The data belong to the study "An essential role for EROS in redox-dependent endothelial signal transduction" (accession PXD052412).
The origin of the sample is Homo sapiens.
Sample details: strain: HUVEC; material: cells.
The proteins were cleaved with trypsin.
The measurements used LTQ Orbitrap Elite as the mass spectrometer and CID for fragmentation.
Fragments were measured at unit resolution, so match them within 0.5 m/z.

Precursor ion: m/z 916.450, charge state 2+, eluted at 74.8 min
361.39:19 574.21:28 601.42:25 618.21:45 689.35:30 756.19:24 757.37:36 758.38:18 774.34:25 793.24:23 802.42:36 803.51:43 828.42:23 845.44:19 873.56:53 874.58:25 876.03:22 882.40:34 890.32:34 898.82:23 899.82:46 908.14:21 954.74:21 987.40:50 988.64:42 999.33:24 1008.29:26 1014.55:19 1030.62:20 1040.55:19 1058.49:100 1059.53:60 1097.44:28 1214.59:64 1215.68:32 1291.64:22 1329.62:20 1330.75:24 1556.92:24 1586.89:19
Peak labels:
361.39 → y_3
574.21 → y_5
689.35 → y_6
802.42 → y_7
873.56 → y_8
987.40 → y_9
1058.49 → y_10
1214.59 → y_12
1329.62 → y_13
1556.92 → y_15
618.21 → b_5
774.34 → b_7
845.44 → b_8
1030.62 → b_10
1586.89 → b_15
1040.55 → y_10-H2O
601.42 → b_5-NH3
756.19 → b_7-H2O
757.37 → b_7-NH3
828.42 → b_8-NH3
758.38 → b_7-NH3 M+1
874.58 → y_8 M+1
1059.53 → y_10 M+1
1215.68 → y_12 M+1
ID: FQNLDGVANALDNVDAR [0.99]
PTMs: none | Formula: C77H122N24O28 | Share of listed intensity explained: 64% | Bond coverage: 11 of 16 | Protein: Ubiquitin-like modifier-activating enzyme 1 (UBA1, P22314) | Position in protein: 565-581 | Termini: one end was not made by the enzyme | Residues the ladder does not order: F1-Q2, N3-L4, G6-V7, N13-V14, A16-R17